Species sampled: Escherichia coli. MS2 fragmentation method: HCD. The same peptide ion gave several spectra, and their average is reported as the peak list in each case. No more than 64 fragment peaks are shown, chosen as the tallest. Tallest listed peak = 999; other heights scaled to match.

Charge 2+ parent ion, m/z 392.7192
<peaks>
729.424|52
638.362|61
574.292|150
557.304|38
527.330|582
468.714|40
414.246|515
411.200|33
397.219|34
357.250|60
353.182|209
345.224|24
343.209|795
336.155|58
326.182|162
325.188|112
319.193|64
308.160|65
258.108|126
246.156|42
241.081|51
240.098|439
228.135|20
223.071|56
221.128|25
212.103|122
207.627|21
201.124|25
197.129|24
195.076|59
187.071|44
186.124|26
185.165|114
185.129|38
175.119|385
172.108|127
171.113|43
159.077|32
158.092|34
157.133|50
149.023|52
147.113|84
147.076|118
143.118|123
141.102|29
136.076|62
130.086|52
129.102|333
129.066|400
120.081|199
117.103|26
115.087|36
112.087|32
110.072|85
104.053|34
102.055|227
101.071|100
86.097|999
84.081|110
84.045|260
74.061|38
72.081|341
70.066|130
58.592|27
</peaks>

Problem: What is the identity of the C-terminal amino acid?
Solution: R (arginine).

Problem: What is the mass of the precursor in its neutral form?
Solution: First m/z − 1.00728, then × 2: 783.424 Da.

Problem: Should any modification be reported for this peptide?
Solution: Nope.

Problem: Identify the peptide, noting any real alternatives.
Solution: EQLAPAR, very strong, 99%

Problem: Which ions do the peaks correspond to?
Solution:
70.066 imm(P)
84.045 imm(E-H2O)
86.097 imm(L/I)
101.071 imm(Q)
102.055 a1
112.087 imm(R-NH3)
157.133 internal-LA-CO
158.092 y1-NH3
175.119 y1
185.129 internal-LA
207.627 y4++
240.098 b2-H2O
241.081 b2-NH3
246.156 y2
258.108 b2
326.182 y3-NH3
343.209 y3
353.182 b3-H2O
397.219 y4-NH3
414.246 y4
527.330 y5
638.362 y6-NH3

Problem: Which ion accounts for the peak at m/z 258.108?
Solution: The peak at m/z 258.108 belongs to b2, i.e. the first 2 residues (EQ), charge 1+.

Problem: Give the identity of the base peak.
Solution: mz=86.097; ion=imm(L/I); description=the immonium ion of leucine or isoleucine